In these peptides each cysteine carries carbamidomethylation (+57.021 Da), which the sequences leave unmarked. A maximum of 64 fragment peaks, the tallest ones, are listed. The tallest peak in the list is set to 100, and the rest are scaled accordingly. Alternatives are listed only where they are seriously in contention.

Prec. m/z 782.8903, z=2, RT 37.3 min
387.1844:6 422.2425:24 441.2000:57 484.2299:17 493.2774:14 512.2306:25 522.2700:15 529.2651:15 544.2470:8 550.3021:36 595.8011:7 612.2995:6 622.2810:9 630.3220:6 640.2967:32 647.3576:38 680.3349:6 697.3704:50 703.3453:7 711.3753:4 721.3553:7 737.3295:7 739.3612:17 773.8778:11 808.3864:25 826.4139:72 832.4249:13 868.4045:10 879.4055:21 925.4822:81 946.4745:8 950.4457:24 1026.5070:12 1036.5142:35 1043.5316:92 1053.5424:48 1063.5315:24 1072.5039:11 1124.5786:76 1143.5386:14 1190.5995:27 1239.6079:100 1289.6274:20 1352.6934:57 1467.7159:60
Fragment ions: 422.2425 = y3; 493.2774 = y4; 550.3021 = y5; 697.3704 = y6; 826.4139 = y7; 925.4822 = y8; 1053.5424 = y9; 1124.5786 = y10; 1239.6079 = y11; 1352.6934 = y12; 1467.7159 = y13; 441.2000 = b4; 640.2967 = b6; 739.3612 = b7; 868.4045 = b8; 1072.5039 = b10; 1143.5386 = b11; 1036.5142 = y9-NH3; 622.2810 = b6-H2O; 721.3553 = b7-H2O; 612.2995 = a6; 711.3753 = a7; 773.8778 = prec-H2O(2+)
Match: PDLDAQVEFGAFQK
ID confidence: 0.99
Chemical formula: C71H105N17O23
Monoisotopic mass: 1563.7569 Da
Intensity explained: 66%
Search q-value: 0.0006
Neutral mass: 1563.766 Da
Residues whose order the peaks leave open: F12-K14

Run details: The material is from Arabidopsis thaliana. Experimental condition: strain: Col-0; time: 2.5 weeks growth; medium: soil, 16 hour photoperiod. Enzyme: trypsin. MS instrument: Q Exactive.